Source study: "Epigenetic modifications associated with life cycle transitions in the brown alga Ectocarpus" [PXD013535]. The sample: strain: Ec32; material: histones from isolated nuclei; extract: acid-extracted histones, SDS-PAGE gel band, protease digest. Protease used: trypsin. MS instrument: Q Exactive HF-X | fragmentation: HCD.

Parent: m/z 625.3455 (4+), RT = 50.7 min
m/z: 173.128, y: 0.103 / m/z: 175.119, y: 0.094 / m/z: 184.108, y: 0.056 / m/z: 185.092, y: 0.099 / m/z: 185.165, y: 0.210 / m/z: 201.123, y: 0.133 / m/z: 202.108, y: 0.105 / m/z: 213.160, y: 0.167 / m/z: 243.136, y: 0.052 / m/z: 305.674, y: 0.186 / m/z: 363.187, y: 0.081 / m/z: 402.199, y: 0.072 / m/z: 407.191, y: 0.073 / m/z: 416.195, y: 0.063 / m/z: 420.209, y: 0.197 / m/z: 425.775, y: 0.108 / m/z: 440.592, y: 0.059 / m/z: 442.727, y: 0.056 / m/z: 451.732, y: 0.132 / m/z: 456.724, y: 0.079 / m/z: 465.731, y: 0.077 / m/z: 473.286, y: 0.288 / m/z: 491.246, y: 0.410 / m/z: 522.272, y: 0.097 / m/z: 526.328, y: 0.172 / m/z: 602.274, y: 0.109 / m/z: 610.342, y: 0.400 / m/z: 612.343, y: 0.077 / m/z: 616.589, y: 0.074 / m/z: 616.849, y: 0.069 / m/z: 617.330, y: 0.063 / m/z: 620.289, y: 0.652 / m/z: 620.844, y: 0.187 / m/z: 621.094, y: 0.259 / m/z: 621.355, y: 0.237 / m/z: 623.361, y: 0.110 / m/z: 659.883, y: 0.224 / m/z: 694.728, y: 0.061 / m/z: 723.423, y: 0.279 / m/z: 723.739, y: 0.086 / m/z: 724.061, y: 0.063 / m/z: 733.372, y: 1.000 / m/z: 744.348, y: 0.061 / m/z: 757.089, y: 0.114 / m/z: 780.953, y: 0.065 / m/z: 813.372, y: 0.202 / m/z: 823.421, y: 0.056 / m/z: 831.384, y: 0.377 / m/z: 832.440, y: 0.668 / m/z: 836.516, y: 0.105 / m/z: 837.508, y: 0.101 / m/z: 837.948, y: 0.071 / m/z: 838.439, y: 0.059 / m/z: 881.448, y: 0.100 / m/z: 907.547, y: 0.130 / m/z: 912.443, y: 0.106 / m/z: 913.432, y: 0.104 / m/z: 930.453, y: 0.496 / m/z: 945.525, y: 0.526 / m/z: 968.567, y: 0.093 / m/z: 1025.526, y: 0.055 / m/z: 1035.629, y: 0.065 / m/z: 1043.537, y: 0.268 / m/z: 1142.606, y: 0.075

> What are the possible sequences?
- QTTSNVGHLNKPSVQALIHGLQR | confident

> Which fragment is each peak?
175.119 [y1], 473.286 [y4], 610.342 [y5], 305.674 [y5 2+], 723.423 [y6], 836.516 [y7], 907.547 [y8], 659.883 [y12 2+], 780.953 [y14 2+], 623.361 [y17 3+], 757.089 [y21 3+], 823.421 [b16-NH3 2+], 620.844 [precursor-H2O 4+], 621.094 [precursor-NH3 4+], 402.199 [internal TSNV]
Probably co-isolated: LSADKDNSVLVLEAGSEK/3 at m/z 625.66, with 201.123 [b2], 363.187 [y3], 420.209 [y4], 491.246 [y5], 620.289 [y6], 733.372 [y7], 744.348 [b7], 831.384 [b8], 832.440 [y8], 930.453 [b9], 945.525 [y9], 1043.537 [b10], 1142.606 [b11]